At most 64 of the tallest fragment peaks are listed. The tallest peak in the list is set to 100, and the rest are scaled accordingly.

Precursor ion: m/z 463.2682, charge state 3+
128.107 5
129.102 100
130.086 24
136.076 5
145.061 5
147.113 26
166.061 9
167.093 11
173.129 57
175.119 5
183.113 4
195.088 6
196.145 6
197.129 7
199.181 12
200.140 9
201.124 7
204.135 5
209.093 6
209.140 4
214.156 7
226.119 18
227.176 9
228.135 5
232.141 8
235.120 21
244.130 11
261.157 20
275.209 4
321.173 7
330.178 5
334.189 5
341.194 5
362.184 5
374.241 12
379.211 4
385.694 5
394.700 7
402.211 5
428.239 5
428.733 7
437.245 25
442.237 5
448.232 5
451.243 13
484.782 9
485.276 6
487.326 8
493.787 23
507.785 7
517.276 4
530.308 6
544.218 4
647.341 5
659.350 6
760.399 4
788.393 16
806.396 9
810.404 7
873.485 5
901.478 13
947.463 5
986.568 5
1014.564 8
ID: SGTRKEELLLNK - 99%
Modifications: none
Elemental formula: C59H106N18O20
Calculated mass: 1386.7831 Da
Precursor mass error: -0.2 ppm
Share of listed intensity explained: 47%
Source protein: Transcription termination factor Rho (rho, Q8RG42)
Position in protein: 353-364
Organism: Fusobacterium nucleatum
Order not shown by the fragments: S1-G2, T3-R4
Peak identities: 129.102 is y1-H2O | 130.086 is y1-NH3 | 145.061 is b2 | 147.113 is y1 | 244.130 is y2-NH3 | 261.157 is y2 | 321.173 is b6-H2O^2+ | 330.178 is b6^2+ | 374.241 is y3 | 385.694 is b7-H2O^2+ | 394.700 is b7^2+ | 402.211 is b4 | 442.237 is b8-H2O^2+ | 451.243 is b8^2+ | 487.326 is y4 | 507.785 is b9^2+ | 530.308 is b5 | 659.350 is b6 | 760.399 is a7 | 788.393 is b7 | 873.485 is a8 | 901.478 is b8 | 986.568 is a9 | 1014.564 is b9

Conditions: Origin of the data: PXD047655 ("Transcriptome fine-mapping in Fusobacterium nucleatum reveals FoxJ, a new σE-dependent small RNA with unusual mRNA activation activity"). organism=Fusobacterium nucleatum subsp. nucleatum ATCC 23726. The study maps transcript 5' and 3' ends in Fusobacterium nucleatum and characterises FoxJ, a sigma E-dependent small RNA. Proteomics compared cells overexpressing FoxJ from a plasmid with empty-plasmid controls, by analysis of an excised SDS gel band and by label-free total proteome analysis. Digested with trypsin. The peptide ions were fragmented by HCD; the mass spectrometer was Orbitrap Fusion.